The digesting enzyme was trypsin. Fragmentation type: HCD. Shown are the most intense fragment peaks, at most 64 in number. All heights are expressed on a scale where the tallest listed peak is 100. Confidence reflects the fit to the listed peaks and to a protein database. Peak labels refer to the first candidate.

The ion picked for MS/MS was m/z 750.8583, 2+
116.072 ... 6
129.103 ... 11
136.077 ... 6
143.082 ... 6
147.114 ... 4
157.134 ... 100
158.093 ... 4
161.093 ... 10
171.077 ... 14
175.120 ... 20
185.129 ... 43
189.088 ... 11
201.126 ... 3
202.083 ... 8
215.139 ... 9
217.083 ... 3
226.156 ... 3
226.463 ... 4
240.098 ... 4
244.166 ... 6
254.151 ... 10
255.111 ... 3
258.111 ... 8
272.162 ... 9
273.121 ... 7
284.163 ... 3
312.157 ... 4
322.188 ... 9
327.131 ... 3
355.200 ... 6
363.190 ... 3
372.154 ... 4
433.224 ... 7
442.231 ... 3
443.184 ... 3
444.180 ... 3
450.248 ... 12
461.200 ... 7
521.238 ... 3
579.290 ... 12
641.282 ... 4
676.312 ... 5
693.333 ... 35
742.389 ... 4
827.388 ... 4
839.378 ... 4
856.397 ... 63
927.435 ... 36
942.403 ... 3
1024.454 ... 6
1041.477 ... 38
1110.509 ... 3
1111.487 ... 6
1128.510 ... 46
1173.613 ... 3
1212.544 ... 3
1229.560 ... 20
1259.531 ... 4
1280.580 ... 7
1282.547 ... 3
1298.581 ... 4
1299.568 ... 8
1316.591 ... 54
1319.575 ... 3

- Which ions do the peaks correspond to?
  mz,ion
157.134,a2
856.397,y6
1316.591,y11
1128.510,y9
185.129,b2
1041.477,y8
927.435,y7
693.333,y5
1229.560,y10
175.120,y1
171.077,int ST-H2O
579.290,y4
450.248,y3
189.088,int ST
161.093,int ST-CO
254.151,b3-H2O
322.188,y2
272.162,b3
1299.568,y11-NH3
258.111,int EQ
202.083,int SN
273.121,int SNA
433.224,y3-NH3
136.077,imm(Y)
1024.454,y8-NH3
355.200,b4-H2O
244.166,a3
1111.487,y9-NH3
676.312,y5-NH3
372.154,int NEQ
839.378,y6-NH3
1298.581,y11-H2O
240.098,int EQ-H2O
158.093,y1-NH3
442.231,b5-H2O
1110.509,y9-H2O
255.111,int SNA-H2O
201.126,int IS
521.238,y8++

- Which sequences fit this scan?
  AISTSNAYNEQFR
Reliability: very strong, 99%
Alternatives: none in contention
Probable co-eluting peptide: ELSETDSVYDSEK, charge 2, m/z 751.33; its peaks: y1 147.114, y3 363.190, y5 641.282, y8 942.403, y11 1259.531